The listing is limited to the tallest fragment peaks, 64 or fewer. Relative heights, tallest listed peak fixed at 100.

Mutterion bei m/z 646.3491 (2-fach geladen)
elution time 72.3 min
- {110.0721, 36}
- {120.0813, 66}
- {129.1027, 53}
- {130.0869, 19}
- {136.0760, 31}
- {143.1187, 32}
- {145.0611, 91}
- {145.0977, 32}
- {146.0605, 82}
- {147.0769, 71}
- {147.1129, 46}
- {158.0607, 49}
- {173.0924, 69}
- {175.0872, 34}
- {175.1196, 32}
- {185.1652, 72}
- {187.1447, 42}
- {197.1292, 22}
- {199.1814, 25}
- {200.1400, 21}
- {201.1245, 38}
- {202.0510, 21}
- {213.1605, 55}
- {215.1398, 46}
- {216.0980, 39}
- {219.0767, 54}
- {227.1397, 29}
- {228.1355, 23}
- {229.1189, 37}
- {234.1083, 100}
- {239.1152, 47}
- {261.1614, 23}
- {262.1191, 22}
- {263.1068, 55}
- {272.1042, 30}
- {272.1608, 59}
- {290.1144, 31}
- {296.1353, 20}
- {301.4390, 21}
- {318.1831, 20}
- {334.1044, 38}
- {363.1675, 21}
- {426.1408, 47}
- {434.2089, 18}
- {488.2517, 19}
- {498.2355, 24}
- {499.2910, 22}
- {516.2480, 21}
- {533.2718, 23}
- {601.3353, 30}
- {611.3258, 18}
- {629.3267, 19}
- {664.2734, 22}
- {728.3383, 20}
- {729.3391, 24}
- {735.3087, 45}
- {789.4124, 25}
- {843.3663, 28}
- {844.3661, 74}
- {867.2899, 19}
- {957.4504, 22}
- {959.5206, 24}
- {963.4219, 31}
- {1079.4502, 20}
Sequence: TAVFLEQLGVSGA, 0.99
Mods: none
Calculated mass: 1290.6820 Da
Bonds covered: 6 of 12
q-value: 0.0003
Protein: Transmembrane protein 214 (tmem214, F1QEL0)
Position in protein: 497-509
Specificity: one end was not made by the enzyme
Order taken from the database: T1-A2, F4-Q7, L8-G9, G12-A13
Peak annotations:
| m/z | ion |
|---|---|
| 120.0813 | imm F |
| 145.0977 | a(2) |
| 147.0769 | y(2) |
| 173.0924 | b(2) |
| 216.0980 | y(3)-H2O |
| 234.1083 | y(3) |
| 272.1608 | b(3) |
| 318.1831 | int AVF |
| 789.4124 | b(7) |
| 959.5206 | b(9) |

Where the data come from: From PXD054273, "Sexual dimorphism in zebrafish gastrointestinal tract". Organism of origin: Danio rerio. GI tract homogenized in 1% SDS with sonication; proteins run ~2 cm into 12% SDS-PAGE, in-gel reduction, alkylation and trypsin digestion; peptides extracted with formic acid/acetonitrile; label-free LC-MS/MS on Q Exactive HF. Sample conditions: material: gastrointestinal tract. The proteins were cleaved with trypsin. Which instrument and fragmentation? Q Exactive HF and HCD.